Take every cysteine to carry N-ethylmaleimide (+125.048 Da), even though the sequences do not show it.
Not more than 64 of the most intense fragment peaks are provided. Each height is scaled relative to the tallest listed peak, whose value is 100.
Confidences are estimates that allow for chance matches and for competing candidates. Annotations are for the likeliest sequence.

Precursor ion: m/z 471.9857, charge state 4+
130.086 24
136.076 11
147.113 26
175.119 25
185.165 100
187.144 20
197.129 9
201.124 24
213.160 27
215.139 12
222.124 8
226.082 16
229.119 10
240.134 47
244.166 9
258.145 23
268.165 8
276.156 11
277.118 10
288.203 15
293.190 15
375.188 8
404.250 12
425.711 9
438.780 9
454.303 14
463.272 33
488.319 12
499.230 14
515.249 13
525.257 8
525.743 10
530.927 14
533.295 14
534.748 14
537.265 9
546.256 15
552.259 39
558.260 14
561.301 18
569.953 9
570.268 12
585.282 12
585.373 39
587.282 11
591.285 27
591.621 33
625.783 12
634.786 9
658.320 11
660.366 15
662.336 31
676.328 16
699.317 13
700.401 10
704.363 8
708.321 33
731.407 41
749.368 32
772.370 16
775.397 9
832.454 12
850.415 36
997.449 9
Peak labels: 147.113 -> y1, 276.156 -> y2, 404.250 -> y3, 533.295 -> y4, 662.336 -> y5, 749.368 -> y6, 375.188 -> y6++, 850.415 -> y7, 425.711 -> y7++, 997.449 -> y8, 499.230 -> y8++, 534.748 -> y9++, 570.268 -> y10++, 634.786 -> y11++, 708.321 -> y12++, 772.370 -> y13++, 515.249 -> y13+++, 558.260 -> y14+++, 591.285 -> y15+++, 213.160 -> b2, 537.265 -> b14+++, 130.086 -> y1-NH3, 258.145 -> y2-H2O, 525.743 -> y9-H2O++, 625.783 -> y11-H2O++, 676.328 -> y12-CH4SO++, 699.317 -> y12-H2O++, 185.165 -> a2, 201.124 -> internal VE-CO, 229.119 -> internal VE, 277.118 -> internal FE, 591.621 -> y15+++ isotope
Suggested sequence: LVEKFEAAM(ox)TSEEKEK
Estimated confidence: 99%
Runners-up: nothing close
Theoretical neutral mass: 1883.9186 Da | Intensity explained: 55% | Bond coverage: 15 of 15 | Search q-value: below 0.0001 | Source protein: Intermembrane lipid transfer protein Vps13 (Vps13, A1Z713) | Protein positions: 443-458 | Protein's organism: Drosophila melanogaster | Order not shown by the fragments: none

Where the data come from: The sample was obtained from Drosophila melanogaster. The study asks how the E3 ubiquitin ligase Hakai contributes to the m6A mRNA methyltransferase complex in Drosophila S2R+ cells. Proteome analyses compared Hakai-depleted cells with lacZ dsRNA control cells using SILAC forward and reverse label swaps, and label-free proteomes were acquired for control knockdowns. Sample details: strain: S2R+; material: cells; genotype: control knockdown (lacZ dsRNA). The proteins underwent trypsin digestion. Tandem mass spectra were obtained on Q Exactive Plus by means of HCD fragmentation.